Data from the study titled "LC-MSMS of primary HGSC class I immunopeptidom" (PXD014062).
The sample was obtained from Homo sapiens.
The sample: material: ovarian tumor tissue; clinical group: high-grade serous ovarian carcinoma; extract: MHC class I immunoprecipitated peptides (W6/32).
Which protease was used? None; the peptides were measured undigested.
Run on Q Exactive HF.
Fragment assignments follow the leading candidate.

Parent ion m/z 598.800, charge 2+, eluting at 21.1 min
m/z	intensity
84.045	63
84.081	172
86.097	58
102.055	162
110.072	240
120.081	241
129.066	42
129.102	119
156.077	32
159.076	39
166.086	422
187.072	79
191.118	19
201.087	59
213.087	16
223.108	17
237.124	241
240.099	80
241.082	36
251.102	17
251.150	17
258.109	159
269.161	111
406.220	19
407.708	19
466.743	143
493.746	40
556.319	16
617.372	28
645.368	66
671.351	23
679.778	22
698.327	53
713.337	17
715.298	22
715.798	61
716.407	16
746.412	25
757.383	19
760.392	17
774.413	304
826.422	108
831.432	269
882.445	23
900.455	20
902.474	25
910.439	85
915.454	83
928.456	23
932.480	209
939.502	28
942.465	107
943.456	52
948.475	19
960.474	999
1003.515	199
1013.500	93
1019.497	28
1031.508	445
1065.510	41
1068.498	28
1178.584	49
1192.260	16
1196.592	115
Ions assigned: y1 +F at 166.09; y2 +A at 237.12; y10 at 1068.50; b6 at 645.37; b7 +E at 774.41; b8 +G at 831.43; b9 +E at 960.47; b10 +A at 1031.51; b5-H2O at 556.32; b7-NH3 at 757.38; b8-NH3++ at 407.71; b9-H2O at 942.47; b9-NH3 at 943.46; b10-H2O at 1013.50; a6 at 617.37; a7 at 746.41; a9 at 932.48; a10 at 1003.52; precursor at 1196.59; internal-EG-CO at 159.08; internal-EG at 187.07; internal-AE at 201.09; internal-AEG-H2O at 240.10; internal-AEG at 258.11; E-H2O immonium at 84.05; K-NH3 immonium at 84.08; E immonium at 102.06; F immonium at 120.08
ID: KTRSTAEGEAF (0.99)
Modifications: none
Formula: C50H81N15O19
Matched intensity: 73%
Backbone bonds with an ion: 6 of 10
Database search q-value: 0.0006
Taxon: Homo sapiens
Precursor neutral mass: 1195.585 Da